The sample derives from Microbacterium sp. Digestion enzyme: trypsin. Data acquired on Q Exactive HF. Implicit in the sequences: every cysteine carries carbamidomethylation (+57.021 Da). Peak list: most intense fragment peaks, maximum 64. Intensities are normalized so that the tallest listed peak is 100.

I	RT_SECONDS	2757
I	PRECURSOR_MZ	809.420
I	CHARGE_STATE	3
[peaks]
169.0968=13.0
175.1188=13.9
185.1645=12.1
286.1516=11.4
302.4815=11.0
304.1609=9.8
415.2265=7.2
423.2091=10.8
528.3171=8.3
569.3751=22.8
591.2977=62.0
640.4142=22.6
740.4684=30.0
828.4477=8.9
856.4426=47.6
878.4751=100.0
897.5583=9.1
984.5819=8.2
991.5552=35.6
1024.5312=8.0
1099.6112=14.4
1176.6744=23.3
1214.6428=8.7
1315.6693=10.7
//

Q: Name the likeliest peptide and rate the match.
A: ERHPAPPAPASTDDSSGLAPLIAR (secure, 99%)

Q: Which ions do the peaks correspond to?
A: 175.1188 -> y1 +R; 569.3751 -> y5; 640.4142 -> y6 +A; 897.5583 -> y9 +SGL; 984.5819 -> y10 +S; 1099.6112 -> y11 +D; 1214.6428 -> y12 +D; 286.1516 -> b2 +ER; 423.2091 -> b3 +H; 591.2977 -> b5 +PA; 856.4426 -> b8 +PPA; 1024.5312 -> b10 +PA; 828.4477 -> a8; 169.0968 -> PA internal

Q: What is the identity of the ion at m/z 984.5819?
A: The peak at m/z 984.5819 is the ion y10, which here means the last 10 residues (SSGLAPLIAR), charge 1+.

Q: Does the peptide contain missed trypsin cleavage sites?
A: 1 skipped, after R2.

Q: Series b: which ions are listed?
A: b2, b3, b5, b8 and b10.

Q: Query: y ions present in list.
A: y1, y5, y6, y9, y10, y11 and y12.